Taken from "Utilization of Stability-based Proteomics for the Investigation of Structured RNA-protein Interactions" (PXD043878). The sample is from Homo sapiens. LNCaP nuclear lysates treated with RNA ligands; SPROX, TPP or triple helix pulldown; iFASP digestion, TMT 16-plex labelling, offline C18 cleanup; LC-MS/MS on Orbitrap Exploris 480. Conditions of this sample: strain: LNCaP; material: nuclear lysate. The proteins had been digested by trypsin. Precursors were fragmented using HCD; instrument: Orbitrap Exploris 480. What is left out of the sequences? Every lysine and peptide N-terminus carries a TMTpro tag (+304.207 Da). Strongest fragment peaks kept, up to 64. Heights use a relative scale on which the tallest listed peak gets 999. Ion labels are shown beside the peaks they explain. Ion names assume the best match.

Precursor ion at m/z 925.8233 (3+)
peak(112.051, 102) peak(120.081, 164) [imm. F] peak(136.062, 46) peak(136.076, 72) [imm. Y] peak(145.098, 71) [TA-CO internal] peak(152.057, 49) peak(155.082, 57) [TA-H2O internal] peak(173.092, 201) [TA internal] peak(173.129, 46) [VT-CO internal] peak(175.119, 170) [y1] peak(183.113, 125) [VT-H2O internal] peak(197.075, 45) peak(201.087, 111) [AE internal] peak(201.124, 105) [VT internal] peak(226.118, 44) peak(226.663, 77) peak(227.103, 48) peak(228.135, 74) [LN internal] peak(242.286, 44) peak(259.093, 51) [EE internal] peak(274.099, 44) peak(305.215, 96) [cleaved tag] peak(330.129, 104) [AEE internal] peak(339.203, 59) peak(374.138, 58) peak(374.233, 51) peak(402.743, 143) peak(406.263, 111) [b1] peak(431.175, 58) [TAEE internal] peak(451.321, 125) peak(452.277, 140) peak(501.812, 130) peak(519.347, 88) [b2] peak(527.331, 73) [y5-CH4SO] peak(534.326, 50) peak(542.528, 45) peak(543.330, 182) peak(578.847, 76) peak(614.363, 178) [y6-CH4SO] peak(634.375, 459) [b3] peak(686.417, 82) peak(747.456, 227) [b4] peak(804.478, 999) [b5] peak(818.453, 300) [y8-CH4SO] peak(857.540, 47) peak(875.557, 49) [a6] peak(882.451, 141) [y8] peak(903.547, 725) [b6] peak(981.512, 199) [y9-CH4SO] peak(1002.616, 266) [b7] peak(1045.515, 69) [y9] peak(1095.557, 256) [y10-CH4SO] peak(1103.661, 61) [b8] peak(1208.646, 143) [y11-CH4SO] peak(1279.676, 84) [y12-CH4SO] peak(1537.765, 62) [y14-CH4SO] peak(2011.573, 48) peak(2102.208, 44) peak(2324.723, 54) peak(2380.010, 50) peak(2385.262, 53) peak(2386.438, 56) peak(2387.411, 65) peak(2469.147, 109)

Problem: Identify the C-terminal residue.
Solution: Residue: arginine (R).

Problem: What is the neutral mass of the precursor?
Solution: The m/z less the proton mass (1.00728), all multiplied by 3, is 2774.448 Da.

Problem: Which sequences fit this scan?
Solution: TIDIGVVTAEEALNYGFSGVM(+15.99)LR
Confidence: 99%

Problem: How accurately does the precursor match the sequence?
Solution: With a calculated m/z of 925.8235, the error comes to -0.2 ppm.